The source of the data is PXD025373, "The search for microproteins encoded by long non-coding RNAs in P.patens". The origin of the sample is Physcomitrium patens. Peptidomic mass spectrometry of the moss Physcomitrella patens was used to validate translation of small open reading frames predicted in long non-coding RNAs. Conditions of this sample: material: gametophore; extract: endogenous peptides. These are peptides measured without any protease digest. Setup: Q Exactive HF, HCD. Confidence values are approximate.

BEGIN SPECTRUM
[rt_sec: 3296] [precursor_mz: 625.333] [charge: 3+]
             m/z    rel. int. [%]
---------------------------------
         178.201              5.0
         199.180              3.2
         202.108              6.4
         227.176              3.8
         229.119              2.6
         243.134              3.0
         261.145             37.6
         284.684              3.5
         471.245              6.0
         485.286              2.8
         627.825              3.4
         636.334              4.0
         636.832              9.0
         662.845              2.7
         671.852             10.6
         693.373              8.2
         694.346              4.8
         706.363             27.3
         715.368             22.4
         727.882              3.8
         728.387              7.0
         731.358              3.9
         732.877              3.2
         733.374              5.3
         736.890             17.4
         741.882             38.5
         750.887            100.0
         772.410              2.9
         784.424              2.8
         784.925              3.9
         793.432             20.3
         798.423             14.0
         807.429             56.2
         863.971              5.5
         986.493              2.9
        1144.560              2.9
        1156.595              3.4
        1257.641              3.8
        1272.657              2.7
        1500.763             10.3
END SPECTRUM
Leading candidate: IDKTGTDVRGDLASALLE [probable, 90%]
Theoretical neutral mass: 1872.9793 Da
Share of listed intensity explained: 73%
Bonds covered: 8 of 17
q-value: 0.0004
Protein match: Lon proteolytic domain-containing protein (LOC112287585, A0A2K1JYA8)
Protein positions: 235-252
Taxon: Physcomitrium patens
Neutral mass: 1872.977 Da
Order not shown by the fragments: I1-D2, K3-D7, V8-L12
What each peak is:
- 750.887: b15²⁺
- 807.429: b16²⁺
- 741.882: b15-H2O²⁺
- 261.145: y2
- 706.363: b14-H2O²⁺
- 715.368: b14²⁺
- 798.423: b16-H2O²⁺
- 671.852: b13²⁺
- 1500.763: b15
- 863.971: b17²⁺
- 636.334: b12²⁺
- 731.358: b7
- 227.176: internal LL
- 627.825: b12-NH3²⁺
- 199.180: internal LL-CO
- 243.134: y2-H2O
- 662.845: b13-H2O²⁺
- 229.119: b2